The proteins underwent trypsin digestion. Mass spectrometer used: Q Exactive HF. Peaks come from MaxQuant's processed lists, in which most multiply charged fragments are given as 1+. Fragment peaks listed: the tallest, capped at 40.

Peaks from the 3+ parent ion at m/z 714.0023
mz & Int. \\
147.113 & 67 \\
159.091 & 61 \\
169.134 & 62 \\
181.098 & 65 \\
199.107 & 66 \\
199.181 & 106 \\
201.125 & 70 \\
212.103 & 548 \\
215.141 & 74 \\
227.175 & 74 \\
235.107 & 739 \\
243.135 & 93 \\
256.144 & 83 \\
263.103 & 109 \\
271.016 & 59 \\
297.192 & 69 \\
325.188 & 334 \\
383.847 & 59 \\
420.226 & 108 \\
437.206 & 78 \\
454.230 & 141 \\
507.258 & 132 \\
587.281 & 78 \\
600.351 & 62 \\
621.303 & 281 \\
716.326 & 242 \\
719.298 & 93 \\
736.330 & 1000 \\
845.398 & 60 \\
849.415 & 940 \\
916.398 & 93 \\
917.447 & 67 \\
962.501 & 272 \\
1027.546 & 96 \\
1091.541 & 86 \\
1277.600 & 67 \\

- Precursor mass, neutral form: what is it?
  It comes to 2138.985 Da, via (m/z − 1.00728) × 3.

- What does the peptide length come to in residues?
  18 residues in total.

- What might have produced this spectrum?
  #1 DFPNIEFDAELLDNSC[Carbamidomethyl]LK | 0.99

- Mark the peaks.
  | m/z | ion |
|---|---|
| 147.113 | y1 |
| 199.181 | internal LL-CO |
| 212.103 | internal PN |
| 215.141 | internal IE-CO |
| 227.175 | internal LL |
| 235.107 | a2 |
| 243.135 | internal IE |
| 263.103 | b2 |
| 325.188 | internal PNI |
| 420.226 | y3 |
| 454.230 | internal PNIE |
| 507.258 | y4 |
| 587.281 | b5 |
| 621.303 | y5 |
| 716.326 | b6 |
| 719.298 | y6-NH3 |
| 736.330 | y6 |
| 849.415 | y7 |
| 962.501 | y8 |
| 1091.541 | y9 |
| 1277.600 | y11 |

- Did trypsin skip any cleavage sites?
  Missed sites: 0.

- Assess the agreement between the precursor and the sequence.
  Error +0.9 ppm vs. calculated m/z 714.0016.

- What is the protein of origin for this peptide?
  Isocitrate dehydrogenase [NAD] subunit 2, mitochondrial (BJF96_g2407, A0A2J8E643), residues 240 to 257 (other genes whose proteins hold it: 1).

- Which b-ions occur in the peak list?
  b2, b5 and b6.